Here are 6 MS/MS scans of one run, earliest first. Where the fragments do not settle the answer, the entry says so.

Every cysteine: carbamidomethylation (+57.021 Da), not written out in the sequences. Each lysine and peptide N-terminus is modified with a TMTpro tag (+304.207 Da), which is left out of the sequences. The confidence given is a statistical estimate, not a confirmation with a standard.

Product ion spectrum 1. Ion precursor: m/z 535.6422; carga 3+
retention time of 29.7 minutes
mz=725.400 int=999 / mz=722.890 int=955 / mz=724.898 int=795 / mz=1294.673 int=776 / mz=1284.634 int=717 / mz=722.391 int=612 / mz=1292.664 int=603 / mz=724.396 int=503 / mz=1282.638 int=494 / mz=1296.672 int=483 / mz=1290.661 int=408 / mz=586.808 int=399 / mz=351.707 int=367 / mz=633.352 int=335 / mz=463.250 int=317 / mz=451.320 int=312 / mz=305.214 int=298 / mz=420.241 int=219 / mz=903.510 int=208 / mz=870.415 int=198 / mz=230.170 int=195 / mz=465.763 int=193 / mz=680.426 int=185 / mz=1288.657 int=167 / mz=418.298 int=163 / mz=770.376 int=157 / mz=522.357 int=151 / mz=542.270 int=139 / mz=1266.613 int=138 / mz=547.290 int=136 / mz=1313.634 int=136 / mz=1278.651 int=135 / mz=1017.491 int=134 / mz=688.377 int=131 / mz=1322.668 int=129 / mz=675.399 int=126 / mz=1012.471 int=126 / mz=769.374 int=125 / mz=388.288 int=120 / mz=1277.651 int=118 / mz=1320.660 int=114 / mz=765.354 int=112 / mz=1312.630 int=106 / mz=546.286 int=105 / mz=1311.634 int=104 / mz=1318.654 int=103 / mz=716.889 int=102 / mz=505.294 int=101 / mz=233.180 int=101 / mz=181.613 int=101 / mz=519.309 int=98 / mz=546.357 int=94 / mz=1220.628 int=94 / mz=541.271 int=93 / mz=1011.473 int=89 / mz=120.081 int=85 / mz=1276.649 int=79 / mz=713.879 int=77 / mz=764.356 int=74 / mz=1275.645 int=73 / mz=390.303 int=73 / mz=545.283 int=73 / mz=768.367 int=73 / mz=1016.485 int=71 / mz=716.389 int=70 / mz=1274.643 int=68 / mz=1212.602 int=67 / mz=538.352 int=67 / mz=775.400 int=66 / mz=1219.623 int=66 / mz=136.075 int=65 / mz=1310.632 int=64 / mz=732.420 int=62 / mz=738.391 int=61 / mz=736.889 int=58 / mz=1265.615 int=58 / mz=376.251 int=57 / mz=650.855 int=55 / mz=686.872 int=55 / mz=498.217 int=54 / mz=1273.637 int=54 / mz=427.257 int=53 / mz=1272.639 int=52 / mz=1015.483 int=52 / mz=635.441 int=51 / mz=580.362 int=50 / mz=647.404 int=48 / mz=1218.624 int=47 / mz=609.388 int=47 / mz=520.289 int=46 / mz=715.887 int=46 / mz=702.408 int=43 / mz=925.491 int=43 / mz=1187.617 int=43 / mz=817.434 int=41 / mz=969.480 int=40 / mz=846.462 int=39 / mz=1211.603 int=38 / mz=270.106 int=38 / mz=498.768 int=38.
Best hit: LQELDAASK with a sodium ion in place of a proton (+21.982 Da) (unlocalised) [40%]
Matched peaks:
mz,ion
451.320,y1
538.352,y2
609.388,y3
680.426,y4
817.434,y5
465.763,y6²⁺
1187.617,y8
418.298,b1
546.357,b2
675.399,b3
925.491,b5
390.303,a1
647.404,a3
305.214,intact tag

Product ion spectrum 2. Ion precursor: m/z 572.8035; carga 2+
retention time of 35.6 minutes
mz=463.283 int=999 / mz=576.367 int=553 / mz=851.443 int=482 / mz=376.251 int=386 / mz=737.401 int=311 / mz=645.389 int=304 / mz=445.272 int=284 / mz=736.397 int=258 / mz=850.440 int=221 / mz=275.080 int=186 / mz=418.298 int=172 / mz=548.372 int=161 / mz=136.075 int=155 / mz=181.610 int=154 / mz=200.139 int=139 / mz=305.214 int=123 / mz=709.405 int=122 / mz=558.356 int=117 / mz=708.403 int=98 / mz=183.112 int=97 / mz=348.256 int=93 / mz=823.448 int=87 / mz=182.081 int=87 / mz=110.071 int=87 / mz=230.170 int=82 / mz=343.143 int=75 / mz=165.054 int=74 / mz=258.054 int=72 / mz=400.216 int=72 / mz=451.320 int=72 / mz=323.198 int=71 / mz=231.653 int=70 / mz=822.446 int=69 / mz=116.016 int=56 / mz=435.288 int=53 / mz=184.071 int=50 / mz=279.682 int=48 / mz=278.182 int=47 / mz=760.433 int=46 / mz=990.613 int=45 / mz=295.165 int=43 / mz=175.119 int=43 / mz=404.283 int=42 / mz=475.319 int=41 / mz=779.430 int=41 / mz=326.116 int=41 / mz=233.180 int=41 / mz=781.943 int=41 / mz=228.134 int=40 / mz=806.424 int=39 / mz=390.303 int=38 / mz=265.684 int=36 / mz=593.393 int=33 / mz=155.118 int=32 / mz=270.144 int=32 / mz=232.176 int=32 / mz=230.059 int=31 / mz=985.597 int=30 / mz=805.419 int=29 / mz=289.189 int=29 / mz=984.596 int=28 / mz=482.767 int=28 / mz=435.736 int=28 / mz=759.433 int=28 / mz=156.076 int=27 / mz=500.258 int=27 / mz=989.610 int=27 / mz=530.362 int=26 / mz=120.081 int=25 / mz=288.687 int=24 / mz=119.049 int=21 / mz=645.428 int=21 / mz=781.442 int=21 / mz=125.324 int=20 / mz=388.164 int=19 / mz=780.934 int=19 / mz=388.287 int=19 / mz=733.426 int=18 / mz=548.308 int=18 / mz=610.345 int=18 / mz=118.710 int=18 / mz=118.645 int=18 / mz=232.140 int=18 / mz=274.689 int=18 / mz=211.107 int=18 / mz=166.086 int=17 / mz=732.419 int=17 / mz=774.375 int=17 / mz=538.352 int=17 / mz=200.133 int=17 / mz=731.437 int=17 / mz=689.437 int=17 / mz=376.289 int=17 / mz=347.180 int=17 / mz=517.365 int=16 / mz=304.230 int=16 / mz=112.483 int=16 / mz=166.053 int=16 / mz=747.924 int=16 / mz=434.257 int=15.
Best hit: ASLCNLY [98%]
Modified residues: only the fixed ones
Molecular formula: C44[13C]7H82N10[15N]2O15S
Calculated monoisotopic mass: 1143.5919 Da
Source protein: RNA helicase aquarius (AQR, O60306)
Residues: 1141-1147
Peptide ends: one end was not made by the enzyme
Matched peaks:
mz,ion
182.081,y1
295.165,y2
376.251,b1
463.283,b2
576.367,b3
736.397,b4
850.440,b5
445.272,b2-H2O
558.356,b3-H2O
348.256,a1
435.288,a2
548.372,a3
708.403,a4
822.446,a5
200.139,int NL-CO
228.134,int NL
275.080,int CN
388.164,int LCN
136.075,Y immonium
305.214,intact tag

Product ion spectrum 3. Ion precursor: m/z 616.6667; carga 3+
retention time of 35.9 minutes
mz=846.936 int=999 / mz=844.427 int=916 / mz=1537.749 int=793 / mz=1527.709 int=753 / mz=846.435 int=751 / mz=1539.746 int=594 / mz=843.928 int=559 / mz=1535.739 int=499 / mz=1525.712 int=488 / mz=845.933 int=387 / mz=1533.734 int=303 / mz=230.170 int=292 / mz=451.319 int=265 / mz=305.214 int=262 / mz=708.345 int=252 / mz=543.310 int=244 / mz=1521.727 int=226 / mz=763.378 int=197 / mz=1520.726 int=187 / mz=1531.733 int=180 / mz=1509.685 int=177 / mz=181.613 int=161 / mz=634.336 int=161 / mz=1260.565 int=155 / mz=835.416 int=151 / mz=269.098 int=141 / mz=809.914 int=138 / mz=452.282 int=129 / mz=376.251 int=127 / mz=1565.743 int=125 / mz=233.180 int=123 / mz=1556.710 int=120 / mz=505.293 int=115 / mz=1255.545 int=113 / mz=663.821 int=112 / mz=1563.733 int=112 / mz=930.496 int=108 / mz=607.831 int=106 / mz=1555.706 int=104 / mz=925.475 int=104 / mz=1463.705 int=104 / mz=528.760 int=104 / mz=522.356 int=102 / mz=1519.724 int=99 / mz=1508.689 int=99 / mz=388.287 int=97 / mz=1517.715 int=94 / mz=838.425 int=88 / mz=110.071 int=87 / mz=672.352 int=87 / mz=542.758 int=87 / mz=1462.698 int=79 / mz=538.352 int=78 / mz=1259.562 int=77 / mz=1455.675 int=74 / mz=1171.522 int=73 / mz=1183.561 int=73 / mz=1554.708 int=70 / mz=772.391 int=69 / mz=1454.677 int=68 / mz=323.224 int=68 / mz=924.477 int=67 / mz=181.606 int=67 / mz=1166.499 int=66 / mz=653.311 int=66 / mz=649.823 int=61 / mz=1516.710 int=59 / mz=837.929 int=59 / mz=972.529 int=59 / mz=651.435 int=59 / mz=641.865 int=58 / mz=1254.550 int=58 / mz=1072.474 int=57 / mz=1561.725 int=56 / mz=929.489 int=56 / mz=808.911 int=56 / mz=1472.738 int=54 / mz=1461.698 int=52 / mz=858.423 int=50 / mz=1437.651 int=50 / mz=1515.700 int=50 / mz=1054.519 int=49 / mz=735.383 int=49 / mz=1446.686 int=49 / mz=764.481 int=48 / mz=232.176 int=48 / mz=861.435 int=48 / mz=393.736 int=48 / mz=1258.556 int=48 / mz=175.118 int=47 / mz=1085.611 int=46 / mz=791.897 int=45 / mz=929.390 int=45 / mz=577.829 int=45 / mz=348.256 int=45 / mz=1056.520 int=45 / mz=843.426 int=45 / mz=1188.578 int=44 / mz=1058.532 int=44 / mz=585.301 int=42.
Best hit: AEEELGELEAK plus a sodium ion in place of a proton (+21.982 Da), site not determined [40%]
Matched peaks:
mz,ion
451.319,y1
522.356,y2
764.481,y4
972.529,y6
1085.611,y7
543.310,y7²⁺
607.831,y8²⁺
672.352,y9²⁺
1472.738,y10
376.251,b1
505.293,b2
634.336,b3
763.378,b4
348.256,a1
735.383,a4
305.214,intact tag

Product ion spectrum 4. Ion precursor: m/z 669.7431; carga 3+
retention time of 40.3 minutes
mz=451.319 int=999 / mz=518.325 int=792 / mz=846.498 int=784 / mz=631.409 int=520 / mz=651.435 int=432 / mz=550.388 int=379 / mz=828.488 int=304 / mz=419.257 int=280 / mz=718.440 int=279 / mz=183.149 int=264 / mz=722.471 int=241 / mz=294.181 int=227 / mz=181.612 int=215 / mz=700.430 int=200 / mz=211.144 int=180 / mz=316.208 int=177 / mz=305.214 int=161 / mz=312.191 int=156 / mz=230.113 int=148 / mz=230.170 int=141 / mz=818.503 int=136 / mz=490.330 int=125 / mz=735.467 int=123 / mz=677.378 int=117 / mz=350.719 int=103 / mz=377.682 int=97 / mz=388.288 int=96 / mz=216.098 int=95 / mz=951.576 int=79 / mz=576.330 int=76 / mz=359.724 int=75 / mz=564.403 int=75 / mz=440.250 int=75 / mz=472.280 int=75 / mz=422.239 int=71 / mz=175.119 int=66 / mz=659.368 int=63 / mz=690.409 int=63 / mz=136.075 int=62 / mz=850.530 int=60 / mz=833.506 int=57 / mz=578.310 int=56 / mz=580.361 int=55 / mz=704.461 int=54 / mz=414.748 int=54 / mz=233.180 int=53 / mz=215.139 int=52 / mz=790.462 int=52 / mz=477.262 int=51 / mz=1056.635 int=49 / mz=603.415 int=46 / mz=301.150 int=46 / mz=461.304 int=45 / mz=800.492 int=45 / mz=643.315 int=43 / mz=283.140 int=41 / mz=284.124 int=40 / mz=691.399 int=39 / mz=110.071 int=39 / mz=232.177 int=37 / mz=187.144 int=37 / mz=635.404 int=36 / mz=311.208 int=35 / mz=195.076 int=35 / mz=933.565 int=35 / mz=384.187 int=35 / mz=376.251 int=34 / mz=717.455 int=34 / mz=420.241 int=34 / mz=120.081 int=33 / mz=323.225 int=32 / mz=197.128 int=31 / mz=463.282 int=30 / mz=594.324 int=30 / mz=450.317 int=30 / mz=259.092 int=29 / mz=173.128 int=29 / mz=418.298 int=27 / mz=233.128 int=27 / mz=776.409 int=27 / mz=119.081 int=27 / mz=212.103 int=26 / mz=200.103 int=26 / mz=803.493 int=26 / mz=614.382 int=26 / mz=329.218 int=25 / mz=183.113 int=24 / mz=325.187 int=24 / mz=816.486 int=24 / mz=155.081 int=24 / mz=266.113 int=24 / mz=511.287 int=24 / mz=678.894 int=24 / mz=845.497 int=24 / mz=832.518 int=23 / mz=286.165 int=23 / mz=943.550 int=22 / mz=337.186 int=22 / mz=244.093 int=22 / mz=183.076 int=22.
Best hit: NVLSQPLTQATVK [99%]
Modified residues: only the fixed ones
Molecular formula: C77[13C]14H157N19[15N]4O26
Calculated monoisotopic mass: 2006.2021 Da
Source protein: Dolichyl-diphosphooligosaccharide--protein glycosyltransferase subunit 2 (RPN2, P04844)
Residues: 294-306
Peptide ends: one end was not made by the enzyme
Matched peaks:
mz,ion
451.319,y1
550.388,y2
651.435,y3
722.471,y4
850.530,y5
951.576,y6
419.257,b1
518.325,b2
631.409,b3
718.440,b4
846.498,b5
943.550,b6
1056.635,b7
704.461,y4-H2O
832.518,y5-H2O
833.506,y5-NH3
933.565,y6-H2O
614.382,b3-NH3
700.430,b4-H2O
828.488,b5-H2O
490.330,a2
603.415,a3
818.503,a5
183.149,int PL-CO
187.144,int LT-CO
197.128,int LT-H2O
200.103,int QA
211.144,int PL
212.103,int TQ-H2O
215.139,int LT
216.098,int SQ
230.113,int TQ
283.140,int TQA-H2O
294.181,int PLT-H2O
301.150,int TQA
312.191,int PLT
440.250,int QPLT
511.287,int PLTQA
305.214,intact tag

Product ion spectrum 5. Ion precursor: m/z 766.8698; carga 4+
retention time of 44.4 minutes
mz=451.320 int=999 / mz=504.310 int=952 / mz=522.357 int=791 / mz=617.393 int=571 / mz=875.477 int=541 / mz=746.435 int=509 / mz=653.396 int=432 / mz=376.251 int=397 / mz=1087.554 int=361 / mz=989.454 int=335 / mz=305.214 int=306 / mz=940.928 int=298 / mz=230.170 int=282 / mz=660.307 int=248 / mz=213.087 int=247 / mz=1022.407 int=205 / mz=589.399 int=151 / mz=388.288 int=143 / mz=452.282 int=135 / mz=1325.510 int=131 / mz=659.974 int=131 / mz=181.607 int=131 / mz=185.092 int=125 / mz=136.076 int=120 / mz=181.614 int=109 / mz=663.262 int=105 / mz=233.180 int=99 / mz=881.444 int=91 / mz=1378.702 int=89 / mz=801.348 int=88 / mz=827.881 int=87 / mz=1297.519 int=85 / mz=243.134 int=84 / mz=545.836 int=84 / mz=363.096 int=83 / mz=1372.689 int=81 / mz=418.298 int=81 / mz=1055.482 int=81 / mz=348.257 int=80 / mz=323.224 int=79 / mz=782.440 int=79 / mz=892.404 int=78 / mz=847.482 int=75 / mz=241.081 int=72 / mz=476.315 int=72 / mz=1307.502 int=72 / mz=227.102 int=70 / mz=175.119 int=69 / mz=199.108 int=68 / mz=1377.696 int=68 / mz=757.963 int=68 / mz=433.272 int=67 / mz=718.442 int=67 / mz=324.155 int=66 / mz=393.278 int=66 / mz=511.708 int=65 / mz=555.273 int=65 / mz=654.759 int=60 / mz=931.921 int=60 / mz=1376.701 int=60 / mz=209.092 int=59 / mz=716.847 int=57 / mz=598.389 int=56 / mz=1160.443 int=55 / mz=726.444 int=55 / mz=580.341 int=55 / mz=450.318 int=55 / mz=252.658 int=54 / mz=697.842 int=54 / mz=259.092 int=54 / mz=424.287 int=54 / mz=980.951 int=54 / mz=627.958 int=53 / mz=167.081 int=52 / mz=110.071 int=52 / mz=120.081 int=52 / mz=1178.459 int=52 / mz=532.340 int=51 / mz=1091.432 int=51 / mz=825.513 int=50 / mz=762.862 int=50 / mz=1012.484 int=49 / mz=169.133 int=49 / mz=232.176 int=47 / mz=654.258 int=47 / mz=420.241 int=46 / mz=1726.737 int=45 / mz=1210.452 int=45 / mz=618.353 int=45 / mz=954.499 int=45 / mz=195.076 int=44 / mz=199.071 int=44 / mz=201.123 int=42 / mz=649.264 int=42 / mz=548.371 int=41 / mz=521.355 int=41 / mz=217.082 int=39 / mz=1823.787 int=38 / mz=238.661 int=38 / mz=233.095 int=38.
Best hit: AQIEEPDPPEMETSLDSSEMAK with a sodium ion in place of a proton (+21.982 Da) (unlocalised) [90%]
Source protein: Remodeling and spacing factor 1 (RSF1, Q96T23)
Residues: 527-548
Matched peaks:
mz,ion
451.320,y1
522.357,y2
653.396,y3
782.440,y4
1372.689,y10
892.404,y13²⁺
940.928,y14²⁺
989.454,y15²⁺
376.251,b1
504.310,b2
617.393,b3
746.435,b4
875.477,b5
1087.554,b7
931.921,y14-H2O²⁺
980.951,y15-NH3²⁺
348.257,a1
476.315,a2
589.399,a3
718.442,a4
847.482,a5
185.092,int PD-CO
199.071,int SE-H2O
199.108,int EP-CO
201.123,int SL
209.092,int EP-H2O
213.087,int PD
217.082,int SE
227.102,int EP
241.081,int EE-H2O
243.134,int IE
259.092,int EE
305.214,intact tag

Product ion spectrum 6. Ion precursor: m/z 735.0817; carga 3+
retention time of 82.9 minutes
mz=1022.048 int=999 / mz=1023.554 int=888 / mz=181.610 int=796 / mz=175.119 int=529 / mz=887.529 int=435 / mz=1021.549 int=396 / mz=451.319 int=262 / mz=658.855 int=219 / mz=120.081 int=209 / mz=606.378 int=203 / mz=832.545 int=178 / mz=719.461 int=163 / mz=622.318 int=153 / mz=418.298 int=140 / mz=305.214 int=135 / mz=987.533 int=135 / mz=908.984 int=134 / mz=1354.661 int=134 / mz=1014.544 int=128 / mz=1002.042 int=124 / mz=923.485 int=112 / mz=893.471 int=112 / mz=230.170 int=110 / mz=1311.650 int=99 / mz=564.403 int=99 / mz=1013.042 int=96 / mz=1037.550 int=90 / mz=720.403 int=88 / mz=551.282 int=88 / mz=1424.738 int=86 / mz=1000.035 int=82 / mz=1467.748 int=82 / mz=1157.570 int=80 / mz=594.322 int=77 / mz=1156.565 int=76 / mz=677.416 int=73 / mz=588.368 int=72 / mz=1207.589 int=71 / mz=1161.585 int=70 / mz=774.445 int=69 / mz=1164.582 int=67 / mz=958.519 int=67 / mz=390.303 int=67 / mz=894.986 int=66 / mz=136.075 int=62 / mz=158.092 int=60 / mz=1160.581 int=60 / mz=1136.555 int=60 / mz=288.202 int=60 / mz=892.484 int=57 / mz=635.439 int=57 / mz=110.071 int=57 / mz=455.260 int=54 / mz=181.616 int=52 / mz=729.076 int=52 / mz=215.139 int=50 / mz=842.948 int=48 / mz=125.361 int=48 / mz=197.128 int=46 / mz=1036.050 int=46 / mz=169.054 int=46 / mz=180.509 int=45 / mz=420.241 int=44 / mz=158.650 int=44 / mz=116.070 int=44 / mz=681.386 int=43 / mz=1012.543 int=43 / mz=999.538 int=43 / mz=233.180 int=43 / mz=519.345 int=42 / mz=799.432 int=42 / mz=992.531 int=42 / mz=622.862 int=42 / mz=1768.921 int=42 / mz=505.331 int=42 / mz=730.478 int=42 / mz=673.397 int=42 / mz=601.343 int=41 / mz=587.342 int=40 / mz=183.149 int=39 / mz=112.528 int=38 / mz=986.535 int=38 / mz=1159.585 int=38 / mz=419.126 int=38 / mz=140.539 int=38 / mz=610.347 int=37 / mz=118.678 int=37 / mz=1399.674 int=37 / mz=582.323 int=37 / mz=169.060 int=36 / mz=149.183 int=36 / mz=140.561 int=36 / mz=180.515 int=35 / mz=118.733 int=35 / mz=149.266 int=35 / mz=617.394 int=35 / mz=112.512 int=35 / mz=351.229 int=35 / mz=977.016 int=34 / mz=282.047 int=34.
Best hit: LTSIIFAEDITTGQVLR plus a sodium ion in place of a proton (+21.982 Da), site not determined [90%]
Source protein: Nuclear pore membrane glycoprotein 210 (NUP210, Q8TEM1)
Residues: 92-108
Matched peaks:
mz,ion
175.119,y1
288.202,y2
673.397,y6
774.445,y7
887.529,y8
799.432,y14²⁺
842.948,y15²⁺
893.471,y16²⁺
418.298,b1
519.345,b2
606.378,b3
719.461,b4
832.545,b5
158.092,y1-NH3
1136.555,y10-NH3
1207.589,y11-NH3
1354.661,y12-NH3
1467.748,y13-NH3
1768.921,y16-NH3
588.368,b3-H2O
390.303,a1
729.076,p-H2O³⁺
120.081,F immonium
305.214,intact tag

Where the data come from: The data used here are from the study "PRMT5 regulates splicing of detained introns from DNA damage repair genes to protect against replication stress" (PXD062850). Origin (species): Homo sapiens. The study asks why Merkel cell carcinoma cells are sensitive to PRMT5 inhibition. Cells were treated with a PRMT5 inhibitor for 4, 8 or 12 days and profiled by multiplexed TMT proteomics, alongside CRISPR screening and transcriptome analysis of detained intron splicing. The sample: material: Merkel cell carcinoma cells. The digest was prepared with trypsin. Which instrument and fragmentation? Orbitrap Eclipse and HCD.